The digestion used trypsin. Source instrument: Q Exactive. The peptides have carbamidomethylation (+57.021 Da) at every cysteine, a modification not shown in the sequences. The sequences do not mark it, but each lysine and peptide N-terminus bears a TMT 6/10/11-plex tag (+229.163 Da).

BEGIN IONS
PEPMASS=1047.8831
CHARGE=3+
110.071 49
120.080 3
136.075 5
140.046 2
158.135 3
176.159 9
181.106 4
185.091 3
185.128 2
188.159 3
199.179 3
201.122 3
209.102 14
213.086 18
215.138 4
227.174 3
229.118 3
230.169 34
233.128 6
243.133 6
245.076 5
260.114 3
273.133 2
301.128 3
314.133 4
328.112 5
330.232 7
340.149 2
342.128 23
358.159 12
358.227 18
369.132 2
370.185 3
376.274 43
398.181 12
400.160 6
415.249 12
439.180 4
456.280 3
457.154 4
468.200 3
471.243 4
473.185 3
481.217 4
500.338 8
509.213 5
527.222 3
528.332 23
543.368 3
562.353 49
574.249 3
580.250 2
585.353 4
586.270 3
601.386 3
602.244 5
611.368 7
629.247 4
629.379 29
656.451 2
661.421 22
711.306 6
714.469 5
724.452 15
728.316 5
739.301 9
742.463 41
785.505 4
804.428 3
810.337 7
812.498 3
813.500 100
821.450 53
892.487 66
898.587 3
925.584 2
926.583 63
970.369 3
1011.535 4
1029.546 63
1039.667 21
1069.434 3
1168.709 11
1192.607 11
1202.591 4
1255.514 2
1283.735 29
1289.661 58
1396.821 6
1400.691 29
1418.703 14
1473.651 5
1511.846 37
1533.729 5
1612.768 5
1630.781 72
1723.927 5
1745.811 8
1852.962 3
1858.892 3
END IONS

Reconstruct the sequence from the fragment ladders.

The precursor at m/z 1047.8831 with charge 3+ has a neutral mass of 3140.627 Da.

From the C-terminus, the y series, with water plus one proton (19.018) as its origin:
y1 376.274: +357.256 = K(+229.16)
y2 562.353: +186.079 = W
y3 661.421: +99.068 = V
y4 821.450: +160.029 = C(+57.02)
y5 892.487: +71.037 = A
y6 1029.546: +137.059 = H
y7 1192.607: +163.061 = Y
y8 1289.661: +97.054 = P
y9 1418.703: +129.042 = E
y10 1533.729: +115.026 = D
y11 1630.781: +97.052 = P
y12 1745.811: +115.030 = D
y13 1858.892: +113.081 = L/I
End of the y ladder to MH+: 1282.74 = an open gap

b ladder as read from the N-terminus, with a proton (1.007) as the base:
b1 358.227: +357.220 = Q with the terminal +229.16
b2 415.249: +57.022 = G
b3 528.332: +113.083 = L/I
b4 629.379: +101.047 = T
b5 742.463: +113.084 = L/I
b6 813.500: +71.037 = A
b7 926.583: +113.083 = L/I
b8 1039.667: +113.084 = L/I
b9 1168.709: +129.042 = E
b10 1283.735: +115.026 = D
b11 1396.821: +113.086 = L/I
b12 1511.846: +115.025 = D
b14 1723.927: +212.081 = maybe D + P; order not shown
b15 1852.962: +129.035 = E

Assigned peptide QGLTLAILEDIDPDEPYHACVWK, theoretical mass 3140.626 Da. The mass differences alone cannot distinguish L from I.

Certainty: 99%
Peaks accounted for: y1+ at 376.274; y2+ at 562.353; y3+ at 661.421; y4+ at 821.450; y5+ at 892.487; y6+ at 1029.546; y7+ at 1192.607; y8+ at 1289.661; y9+ at 1418.703; y10+ at 1533.729; y11+ at 1630.781; y12+ at 1745.811; y13+ at 1858.892; b1+ at 358.227; b2+ at 415.249; b3+ at 528.332; b4+ at 629.379; b5+ at 742.463; b6+ at 813.500; b7+ at 926.583; b8+ at 1039.667; b9+ at 1168.709; b10+ at 1283.735; b11+ at 1396.821; b12+ at 1511.846; b14+ at 1723.927; b15+ at 1852.962; y4-NH3+ at 804.428; y9-H2O+ at 1400.691; y11-H2O+ at 1612.768; b4-H2O+ at 611.368; b5-H2O+ at 724.452; a1+ at 330.232; a3+ at 500.338; a4+ at 601.386; a5+ at 714.469; a6+ at 785.505; a7+ at 898.587; int. HA-CO at 181.106; int. DP-CO at 185.091; int. LA at 185.128; int. IL-CO at 199.179; int. DI-CO at 201.122; int. HA at 209.102; int. DP at 213.086; int. LT at 215.138; int. IL at 227.174; int. DI at 229.118; int. LE at 243.133; int. ED at 245.076; int. YH-CO at 273.133; int. YH at 301.128; int. DPD at 328.112; int. LED-H2O at 340.149; int. PDE at 342.128; int. LED at 358.159; int. HAC at 369.132; int. PYH at 398.181; int. PDEP at 439.180; int. DPDE at 457.154; int. HACV at 468.200; int. ILED at 471.243; int. EDID at 473.185; int. EPYH at 527.222; int. PDEPY at 602.244; int. PYHAC at 629.247; int. PYHACV at 728.316; int. PDEPYH at 739.301; immonium H at 110.071; immonium Y at 136.075; whole tag at 230.169